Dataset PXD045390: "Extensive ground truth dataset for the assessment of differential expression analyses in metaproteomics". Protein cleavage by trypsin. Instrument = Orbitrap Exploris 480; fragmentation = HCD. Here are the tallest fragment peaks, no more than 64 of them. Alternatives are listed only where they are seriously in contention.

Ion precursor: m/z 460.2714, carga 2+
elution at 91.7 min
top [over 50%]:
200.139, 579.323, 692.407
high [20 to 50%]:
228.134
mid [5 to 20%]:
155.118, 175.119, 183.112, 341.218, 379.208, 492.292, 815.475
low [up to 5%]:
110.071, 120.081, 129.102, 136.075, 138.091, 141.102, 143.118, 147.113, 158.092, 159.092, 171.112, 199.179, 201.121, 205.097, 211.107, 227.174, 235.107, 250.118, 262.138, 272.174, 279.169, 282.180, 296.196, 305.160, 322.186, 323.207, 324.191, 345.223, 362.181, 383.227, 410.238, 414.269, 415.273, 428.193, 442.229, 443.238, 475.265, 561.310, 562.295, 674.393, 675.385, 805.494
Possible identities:
* NLISLGFR	99%
Modified residues: none | Monoisotopic mass: 918.5287 Da | Mass error: -0.5 ppm | Intensity explained: 88% | Residues the ladder does not order: none
Fragment ions: imm F 120.081, internal LG-CO 143.118, y1-NH3 158.092, internal LG 171.112, y1 175.119, internal IS-H2O 183.112, internal LI-CO 199.179, a2 200.139, internal IS 201.121, internal GF 205.097, b2-NH3 211.107, internal LI 227.174, b2 228.134, y2-NH3 305.160, y2 322.186, b3-H2O 323.207, b3-NH3 324.191, b3 341.218, y3-NH3 362.181, y3 379.208, b4-H2O 410.238, y4-NH3 475.265, y4 492.292, y5-H2O 561.310, y5-NH3 562.295, y5 579.323, y6-H2O 674.393, y6-NH3 675.385, y6 692.407, y7 805.494